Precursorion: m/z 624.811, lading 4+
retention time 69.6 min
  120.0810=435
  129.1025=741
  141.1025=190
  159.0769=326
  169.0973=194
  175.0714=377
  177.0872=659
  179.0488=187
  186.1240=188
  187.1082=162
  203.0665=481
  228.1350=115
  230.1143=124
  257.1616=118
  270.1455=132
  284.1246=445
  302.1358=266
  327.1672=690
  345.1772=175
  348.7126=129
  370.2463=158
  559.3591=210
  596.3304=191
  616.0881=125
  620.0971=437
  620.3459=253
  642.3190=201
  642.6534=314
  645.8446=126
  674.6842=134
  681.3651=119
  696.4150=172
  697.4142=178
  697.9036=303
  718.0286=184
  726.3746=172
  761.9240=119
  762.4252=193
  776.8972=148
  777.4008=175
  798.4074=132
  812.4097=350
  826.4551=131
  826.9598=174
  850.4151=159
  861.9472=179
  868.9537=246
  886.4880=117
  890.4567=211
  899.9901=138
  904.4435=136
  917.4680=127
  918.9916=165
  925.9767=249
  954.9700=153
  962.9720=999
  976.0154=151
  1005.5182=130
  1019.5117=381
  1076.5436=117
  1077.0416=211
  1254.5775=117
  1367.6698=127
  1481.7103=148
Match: DSVAGKLGPDGKVHTEFGEINPATG (0.90)
Modified residues: none
Calculated monoisotopic mass: 2495.2292 Da
Intensity explained: 53%
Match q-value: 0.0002
Protein: Protein 4.1 homolog isoform X1 (LOC113494423, A0A7E5VJS5)
Residues: 1580-1604
Identified fragments:
120.0810  F immonium
141.1025  PA-CO internal
159.0769  y2-H2O
169.0973  PA internal
175.0714  a2
177.0872  y2
186.1240  GK internal
187.1082  SV internal
203.0665  b2
228.1350  IN internal
230.1143  y3-H2O
257.1616  AGK internal
270.1455  PAT internal
284.1246  b3-H2O
302.1358  b3
327.1672  y4-H2O
345.1772  y4
370.2463  AGKL internal
642.3190  b19(3+)
642.6534  b19(3+) isotope
681.3651  b14(2+)
718.0286  b21(3+)
904.4435  y18-H2O(2+)
962.9720  b19(2+)
1019.5117  b20(2+)
1076.5436  b21(2+)
1077.0416  b21(2+) isotope
1254.5775  y12-H2O

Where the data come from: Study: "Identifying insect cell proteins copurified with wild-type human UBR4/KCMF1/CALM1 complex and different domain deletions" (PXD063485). Taxonomy: Trichoplusia ni. Sample details: strain: High Five cells; material: purified recombinant human UBR4/KCMF1/CALM1 complex with copurified insect proteins; extract: HisTrap affinity and size-exclusion purification. Peptides were generated by digestion with Asp-N. Tandem mass spectra were obtained on Orbitrap Exploris 480 by means of HCD fragmentation.